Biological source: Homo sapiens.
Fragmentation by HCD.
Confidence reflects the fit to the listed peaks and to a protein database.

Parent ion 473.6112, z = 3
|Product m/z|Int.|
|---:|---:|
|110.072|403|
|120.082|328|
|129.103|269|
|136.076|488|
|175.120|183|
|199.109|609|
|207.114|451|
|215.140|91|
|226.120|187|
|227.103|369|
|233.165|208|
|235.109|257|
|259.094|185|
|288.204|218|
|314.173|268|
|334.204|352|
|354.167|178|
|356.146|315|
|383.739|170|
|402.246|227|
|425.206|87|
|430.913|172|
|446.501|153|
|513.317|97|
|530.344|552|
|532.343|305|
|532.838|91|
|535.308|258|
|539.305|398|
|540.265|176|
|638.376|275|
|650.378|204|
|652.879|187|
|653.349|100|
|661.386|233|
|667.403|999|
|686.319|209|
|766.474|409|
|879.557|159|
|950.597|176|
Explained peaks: 110.072 [H immonium], 129.103 [y_1-H2O], 199.109 [a_2], 227.103 [b_2], 259.094 [internal-EE], 314.173 [internal-ELA], 334.204 [y_5(2+)], 356.146 [b_3], 383.739 [y_6(2+)], 513.317 [y_4-NH3], 530.344 [y_4], 532.343 [y_9(2+)], 540.265 [b_5], 650.378 [y_5-NH3], 652.879 [y_11-NH3(2+)], 653.349 [b_6], 661.386 [y_11(2+)], 667.403 [y_5], 766.474 [y_6], 879.557 [y_7], 950.597 [y_8]
Putative IDs:
#1 PEELALVHNLRK, firm
Modifications: none
Elemental formula: C63H107N19O18
Calculated monoisotopic mass: 1417.8041 Da
Mass error: +5.4 ppm
Explained intensity: 59%
Cleavages seen: 8 of 11
From protein: Small ribosomal subunit protein mS29 (DAP3, P51398)
Residues: 284-295
Residues whose order the peaks leave open: N9-K12